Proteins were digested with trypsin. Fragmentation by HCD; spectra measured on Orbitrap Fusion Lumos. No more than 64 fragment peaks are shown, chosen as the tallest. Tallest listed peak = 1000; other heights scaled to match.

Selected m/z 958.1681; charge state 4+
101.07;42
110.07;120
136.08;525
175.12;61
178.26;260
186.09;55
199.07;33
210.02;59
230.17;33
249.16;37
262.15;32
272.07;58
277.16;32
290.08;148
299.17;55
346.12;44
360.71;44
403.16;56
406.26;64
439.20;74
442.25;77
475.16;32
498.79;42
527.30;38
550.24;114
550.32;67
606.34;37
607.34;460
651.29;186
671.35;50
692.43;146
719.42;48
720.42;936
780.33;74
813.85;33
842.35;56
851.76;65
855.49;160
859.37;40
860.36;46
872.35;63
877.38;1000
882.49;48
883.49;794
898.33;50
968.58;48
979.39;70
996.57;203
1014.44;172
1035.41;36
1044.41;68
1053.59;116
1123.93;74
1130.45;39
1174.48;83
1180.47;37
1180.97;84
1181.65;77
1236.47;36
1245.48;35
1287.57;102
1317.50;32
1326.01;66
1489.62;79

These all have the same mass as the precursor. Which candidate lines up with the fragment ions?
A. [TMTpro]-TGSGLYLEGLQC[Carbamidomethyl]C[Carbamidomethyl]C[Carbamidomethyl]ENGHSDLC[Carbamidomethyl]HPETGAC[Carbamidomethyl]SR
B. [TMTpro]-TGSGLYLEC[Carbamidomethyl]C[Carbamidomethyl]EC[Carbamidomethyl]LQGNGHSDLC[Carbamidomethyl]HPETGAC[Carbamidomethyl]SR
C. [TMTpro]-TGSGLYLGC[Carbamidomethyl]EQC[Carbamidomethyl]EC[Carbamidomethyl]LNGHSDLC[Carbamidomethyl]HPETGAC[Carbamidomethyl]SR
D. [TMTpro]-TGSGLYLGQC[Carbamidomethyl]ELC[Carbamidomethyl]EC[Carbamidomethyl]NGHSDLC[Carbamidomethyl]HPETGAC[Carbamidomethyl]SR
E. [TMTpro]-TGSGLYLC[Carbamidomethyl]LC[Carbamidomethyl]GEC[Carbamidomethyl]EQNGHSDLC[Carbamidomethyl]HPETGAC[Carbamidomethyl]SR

D, sequence [TMTpro]-TGSGLYLGQC[Carbamidomethyl]ELC[Carbamidomethyl]EC[Carbamidomethyl]NGHSDLC[Carbamidomethyl]HPETGAC[Carbamidomethyl]SR. How many b and y ions does each candidate match? 20 for A, 19 for B, 21 for C, 24 for D and 19 for E.

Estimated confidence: confident
Assignments: 101.07 [imm Q]; 110.07 [imm H]; 136.08 [imm Y]; 175.12 [y1]; 186.09 [internal-GQ]; 249.16 [internal-LY-CO]; 262.15 [y2]; 272.07 [internal-C[Carbamidomethyl]E-H2O]; 277.16 [internal-LY]; 290.08 [internal-C[Carbamidomethyl]E]; 299.17 [internal-LGQ]; 346.12 [internal-GQC[Carbamidomethyl]]; 403.16 [internal-C[Carbamidomethyl]EL]; 406.26 [b1]; 439.20 [y8 2+]; 475.16 [internal-GQC[Carbamidomethyl]E]; 550.24 [y5]; 550.32 [b3]; 607.34 [b4]; 651.29 [y6]; 692.43 [a5]; 720.42 [b5]; 780.33 [y7]; 813.85 [y14 2+]; 842.35 [y15 2+]; 855.49 [a6]; 859.37 [y8-H2O]; 860.36 [y8-NH3]; 877.38 [y8]; 883.49 [b6]; 968.58 [a7]; 979.39 [y17 2+]; 996.57 [b7]; 1014.44 [y9]; 1053.59 [b8]; 1123.93 [y19 2+]; 1174.48 [y10]; 1180.47 [y20 2+]; 1180.97 [y20 2+ isotope]; 1181.65 [b9]; 1236.47 [y21-NH3 2+]; 1287.57 [y11]; 1489.62 [y13]